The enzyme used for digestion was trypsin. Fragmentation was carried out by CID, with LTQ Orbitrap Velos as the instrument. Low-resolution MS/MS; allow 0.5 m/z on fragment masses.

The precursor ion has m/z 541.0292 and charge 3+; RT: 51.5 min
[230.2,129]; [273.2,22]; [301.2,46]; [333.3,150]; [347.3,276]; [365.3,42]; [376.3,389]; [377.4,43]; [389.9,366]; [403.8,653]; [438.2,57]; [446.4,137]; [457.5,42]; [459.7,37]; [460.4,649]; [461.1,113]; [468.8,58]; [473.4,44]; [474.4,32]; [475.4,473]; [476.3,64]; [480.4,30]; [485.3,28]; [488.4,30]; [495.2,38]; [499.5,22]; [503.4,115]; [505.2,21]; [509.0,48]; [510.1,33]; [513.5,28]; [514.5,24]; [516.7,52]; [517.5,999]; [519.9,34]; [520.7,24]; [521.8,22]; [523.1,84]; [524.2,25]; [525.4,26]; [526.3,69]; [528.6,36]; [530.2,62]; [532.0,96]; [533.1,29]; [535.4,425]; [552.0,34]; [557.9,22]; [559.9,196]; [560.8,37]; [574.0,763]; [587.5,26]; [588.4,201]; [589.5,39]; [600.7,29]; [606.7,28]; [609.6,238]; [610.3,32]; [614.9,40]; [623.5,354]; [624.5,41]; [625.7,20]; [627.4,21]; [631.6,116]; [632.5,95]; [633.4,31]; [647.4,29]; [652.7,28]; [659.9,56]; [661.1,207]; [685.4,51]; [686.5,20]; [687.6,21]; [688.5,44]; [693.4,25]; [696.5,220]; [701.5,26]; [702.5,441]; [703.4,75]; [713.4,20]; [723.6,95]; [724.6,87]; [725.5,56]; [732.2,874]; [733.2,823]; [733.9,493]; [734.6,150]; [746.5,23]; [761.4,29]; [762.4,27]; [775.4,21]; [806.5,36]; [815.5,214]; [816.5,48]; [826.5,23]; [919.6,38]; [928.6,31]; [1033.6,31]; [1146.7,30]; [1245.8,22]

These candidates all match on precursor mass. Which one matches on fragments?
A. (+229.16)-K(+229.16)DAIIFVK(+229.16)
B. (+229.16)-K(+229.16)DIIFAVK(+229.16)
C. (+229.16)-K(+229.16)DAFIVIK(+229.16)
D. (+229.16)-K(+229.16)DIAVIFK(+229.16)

(+229.16)-K(+229.16)DIIFAVK(+229.16), option B. Matched fragment ions of the b and y series: 11 for A, 18 for B, 12 for C and 12 for D.

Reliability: secure, 99%
Annotated peaks:
517.5: y7 2+
574.0: b6 2+
403.8: y5 2+
460.4: y6 2+
475.4: y2
702.5: b2
535.4: prec-H2O 3+
376.3: y1
623.5: b7 2+
347.3: y4 2+
815.5: b3
703.4: b2 M+1
476.3: y2 M+1
816.5: b3 M+1
377.4: y1 M+1
919.6: y6
806.5: y5
928.6: b4
1146.7: b6
587.5: b1
693.4: y4
1245.8: b7